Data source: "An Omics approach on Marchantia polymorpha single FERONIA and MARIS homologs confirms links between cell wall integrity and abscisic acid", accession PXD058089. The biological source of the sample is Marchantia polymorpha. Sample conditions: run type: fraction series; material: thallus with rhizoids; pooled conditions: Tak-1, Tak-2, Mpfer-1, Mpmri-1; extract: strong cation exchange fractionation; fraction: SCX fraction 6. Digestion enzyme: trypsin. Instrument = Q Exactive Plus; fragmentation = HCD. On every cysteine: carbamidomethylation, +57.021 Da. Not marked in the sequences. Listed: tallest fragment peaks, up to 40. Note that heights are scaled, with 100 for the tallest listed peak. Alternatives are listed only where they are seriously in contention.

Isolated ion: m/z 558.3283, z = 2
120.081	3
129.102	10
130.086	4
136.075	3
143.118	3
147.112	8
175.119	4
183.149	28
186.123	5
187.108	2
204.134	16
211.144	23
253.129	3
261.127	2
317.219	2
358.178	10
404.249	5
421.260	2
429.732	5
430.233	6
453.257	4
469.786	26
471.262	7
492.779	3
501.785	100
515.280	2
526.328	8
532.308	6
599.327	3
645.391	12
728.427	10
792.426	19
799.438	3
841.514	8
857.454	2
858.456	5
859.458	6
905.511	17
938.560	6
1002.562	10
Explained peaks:
mz,ion
129.102,y1-H2O+
130.086,y1-NH3+
147.112,y1+
183.149,a2+
186.123,y2-H2O+
187.108,y2-NH3+
204.134,y2+
211.144,b2+
261.127,internal LM(ox)
317.219,y3+
358.178,internal PLM(ox)
404.249,y4+
421.260,y8-CH4SO++
453.257,y8++
469.786,y9-CH4SO++
471.262,b4+
492.779,y9-H2O++
501.785,y9++
515.280,y5-NH3+
526.328,precursor-CH4SO++
532.308,y5+
645.391,y6+
728.427,y7-CH4SO+
792.426,y7+
799.438,b7+
841.514,y8-CH4SO+
905.511,y8+
938.560,y9-CH4SO+
1002.562,y9+
Match: IPLM(ox)IQSLGK
Posterior probability: 0.99
Lower-ranked matches: none in contention
PTMs: oxidation on M4; Chemical formula: C50H90N12O14S; Monoisotopic mass: 1114.6420 Da; Precursor mass error: +0.0 ppm; Share of listed intensity explained: 89%; Bonds covered: 9 of 9; Stretches of unproven order: none